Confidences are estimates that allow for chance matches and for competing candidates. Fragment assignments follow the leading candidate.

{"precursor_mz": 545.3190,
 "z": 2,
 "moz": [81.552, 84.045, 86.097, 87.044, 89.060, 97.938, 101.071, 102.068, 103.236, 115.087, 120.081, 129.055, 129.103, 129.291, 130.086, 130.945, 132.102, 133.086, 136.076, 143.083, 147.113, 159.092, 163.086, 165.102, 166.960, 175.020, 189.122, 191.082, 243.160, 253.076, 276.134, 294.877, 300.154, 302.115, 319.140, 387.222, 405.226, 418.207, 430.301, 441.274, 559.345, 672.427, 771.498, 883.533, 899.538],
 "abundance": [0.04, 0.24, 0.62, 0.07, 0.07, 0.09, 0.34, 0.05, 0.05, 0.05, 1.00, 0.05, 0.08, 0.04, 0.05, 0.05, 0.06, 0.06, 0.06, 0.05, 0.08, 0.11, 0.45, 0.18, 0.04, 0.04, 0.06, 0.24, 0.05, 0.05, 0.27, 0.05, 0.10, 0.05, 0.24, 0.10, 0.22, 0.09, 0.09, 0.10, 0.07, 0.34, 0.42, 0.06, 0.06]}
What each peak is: imm(F) at 120.081; imm(L/I) at 86.097; a1 at 163.086; y7 at 771.498; imm(Q) at 101.071; y6 at 672.427; b1 at 191.082; imm(E-H2O) at 84.045; b2 at 319.140; internal LEG at 300.154; y8-H2O^2 at 441.274; y4 at 430.301; b3 at 418.207; y1 at 147.113; y1-H2O at 129.103; y5 at 559.345; b2-NH3 at 302.115; y1-NH3 at 130.086
Candidate: [+43.0058]-FQVLEGLIK, medium
Neutral mass: 1088.623 Da

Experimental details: Organism of origin: Nematostella vectensis. Proteins were digested with trypsin. Acquisition was done on Q Exactive. Multiply charged fragments may be listed at their singly charged m/z, since the data were charge-deconvoluted.